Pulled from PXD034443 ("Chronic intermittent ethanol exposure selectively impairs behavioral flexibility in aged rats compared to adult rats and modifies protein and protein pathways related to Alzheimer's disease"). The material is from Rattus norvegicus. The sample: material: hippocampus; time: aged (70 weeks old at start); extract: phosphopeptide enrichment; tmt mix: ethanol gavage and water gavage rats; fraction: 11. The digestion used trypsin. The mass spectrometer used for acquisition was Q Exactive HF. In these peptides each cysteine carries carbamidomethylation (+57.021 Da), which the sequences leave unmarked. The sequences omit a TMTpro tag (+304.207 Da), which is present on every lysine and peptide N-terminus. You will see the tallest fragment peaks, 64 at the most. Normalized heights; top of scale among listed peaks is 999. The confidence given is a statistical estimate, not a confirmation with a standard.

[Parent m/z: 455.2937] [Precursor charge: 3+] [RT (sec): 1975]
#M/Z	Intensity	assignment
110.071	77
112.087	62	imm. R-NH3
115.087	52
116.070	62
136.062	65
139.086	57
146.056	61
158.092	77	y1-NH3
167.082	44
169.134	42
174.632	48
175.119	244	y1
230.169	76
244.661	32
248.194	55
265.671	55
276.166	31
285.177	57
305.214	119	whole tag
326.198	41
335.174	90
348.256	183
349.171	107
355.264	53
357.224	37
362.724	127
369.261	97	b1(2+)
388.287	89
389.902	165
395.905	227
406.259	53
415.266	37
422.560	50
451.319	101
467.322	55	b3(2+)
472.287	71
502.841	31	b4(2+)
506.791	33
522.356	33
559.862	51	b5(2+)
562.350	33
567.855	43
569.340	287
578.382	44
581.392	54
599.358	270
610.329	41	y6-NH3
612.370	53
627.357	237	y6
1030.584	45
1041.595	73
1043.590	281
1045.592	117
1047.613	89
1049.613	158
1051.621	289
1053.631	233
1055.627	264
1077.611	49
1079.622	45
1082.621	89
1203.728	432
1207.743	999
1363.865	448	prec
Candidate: KPVANAR - 90%
Mods: only the fixed ones
Monoisotopic mass: 1362.8593 Da
Backbone bonds with an ion: 5 of 6